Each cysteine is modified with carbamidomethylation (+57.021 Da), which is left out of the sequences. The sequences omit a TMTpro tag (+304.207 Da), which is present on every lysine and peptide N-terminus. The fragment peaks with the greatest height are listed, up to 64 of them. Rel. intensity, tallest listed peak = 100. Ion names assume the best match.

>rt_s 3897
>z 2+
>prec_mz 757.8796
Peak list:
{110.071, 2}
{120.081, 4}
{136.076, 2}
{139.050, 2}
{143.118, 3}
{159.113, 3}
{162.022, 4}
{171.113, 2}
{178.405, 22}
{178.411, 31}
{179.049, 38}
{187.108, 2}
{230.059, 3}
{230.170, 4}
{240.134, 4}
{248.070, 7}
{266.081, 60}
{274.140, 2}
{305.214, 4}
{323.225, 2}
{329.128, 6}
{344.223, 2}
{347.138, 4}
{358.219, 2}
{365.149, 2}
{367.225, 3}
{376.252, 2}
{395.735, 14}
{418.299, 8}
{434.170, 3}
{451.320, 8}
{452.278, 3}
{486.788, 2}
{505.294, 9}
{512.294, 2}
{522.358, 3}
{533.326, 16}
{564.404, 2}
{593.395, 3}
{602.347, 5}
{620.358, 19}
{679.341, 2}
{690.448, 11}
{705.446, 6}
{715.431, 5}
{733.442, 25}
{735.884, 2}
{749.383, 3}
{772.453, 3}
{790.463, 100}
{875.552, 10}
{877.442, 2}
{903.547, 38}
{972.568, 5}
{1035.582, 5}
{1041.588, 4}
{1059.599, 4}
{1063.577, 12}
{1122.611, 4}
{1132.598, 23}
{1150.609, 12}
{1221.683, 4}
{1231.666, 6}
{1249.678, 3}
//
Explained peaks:
179.049 y1
266.081 y2
365.149 y3
418.299 b1
533.326 b2
620.358 b3
733.442 b4
790.463 b5
903.547 b6
1063.577 b7
1150.609 b8
1249.678 b9
248.070 y2-H2O
347.138 y3-H2O
434.170 y4-H2O
602.347 b3-H2O
715.431 b4-H2O
772.453 b5-H2O
1132.598 b8-H2O
1231.666 b9-H2O
705.446 a4
875.552 a6
1035.582 a7
1122.611 a8
1221.683 a9
143.118 internal LG-CO
159.113 internal SV-CO
171.113 internal LG
187.108 internal SV
274.140 internal SVS
305.214 whole tag
Top candidate: LDSLGLCSVSC (99%)
Mods: only the fixed ones
Theoretical neutral mass: 1513.7441 Da
Intensity explained: 71%
Bonds covered: 10 of 10
Measured neutral mass: 1513.745 Da
Peptide ends: one end was not made by the enzyme
Order not shown by the fragments: none

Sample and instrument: The sample is from Homo sapiens. Experimental condition: strain: HCT116; material: cell lysate; extract: soluble fraction after 48-58 °C heat gradient; multiplexed treatments: water control, O-acetyl-ADP-ribose, ADP-ribose, nicotinamide, NAD, AMP (1 mM each). Protease used: trypsin. Spectra from Orbitrap Fusion Lumos, fragmentation method HCD.